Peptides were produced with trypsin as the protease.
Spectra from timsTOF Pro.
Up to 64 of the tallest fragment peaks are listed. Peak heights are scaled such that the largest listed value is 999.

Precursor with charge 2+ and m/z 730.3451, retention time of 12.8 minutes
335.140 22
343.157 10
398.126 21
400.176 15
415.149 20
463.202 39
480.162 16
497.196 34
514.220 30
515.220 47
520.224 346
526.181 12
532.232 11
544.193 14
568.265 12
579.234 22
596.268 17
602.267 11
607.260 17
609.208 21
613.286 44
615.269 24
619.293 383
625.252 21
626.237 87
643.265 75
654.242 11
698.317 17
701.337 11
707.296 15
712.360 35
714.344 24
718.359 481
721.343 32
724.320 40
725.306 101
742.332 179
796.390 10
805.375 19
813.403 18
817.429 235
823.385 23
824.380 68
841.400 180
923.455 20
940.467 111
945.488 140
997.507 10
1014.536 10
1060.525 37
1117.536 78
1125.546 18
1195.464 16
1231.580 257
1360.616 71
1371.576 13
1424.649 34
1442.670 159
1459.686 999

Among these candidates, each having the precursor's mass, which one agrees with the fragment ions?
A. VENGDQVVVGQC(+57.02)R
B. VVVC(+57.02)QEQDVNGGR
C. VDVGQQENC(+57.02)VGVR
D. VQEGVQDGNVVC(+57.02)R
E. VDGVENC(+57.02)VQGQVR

VENGDQVVVGQC(+57.02)R, labeled A.

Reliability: 99%
Fragment ions: 1459.69 -> prec | 718.36 -> y6 | 619.29 -> y5 | 520.22 -> y4 | 1231.58 -> y11 | 817.43 -> y7 | 841.40 -> b8 | 742.33 -> b7 | 945.49 -> y8 | 940.47 -> b9 | 725.31 -> b7-NH3 | 626.24 -> b6-NH3 | 1117.54 -> y10 | 643.27 -> b6 | 1360.62 -> y12 | 824.38 -> b8-NH3 | 724.32 -> b7-H2O | 463.20 -> y3 | 1060.53 -> y9 | 497.20 -> b5-H2O | 721.34 -> prec-H2O^2 | 615.27 -> a6 | 823.39 -> b8-H2O | 625.25 -> b6-H2O | 813.40 -> a8 | 1125.55 -> b11 | 400.18 -> b4 | 701.34 -> y6-NH3 | 602.27 -> y5-NH3 | 343.16 -> b3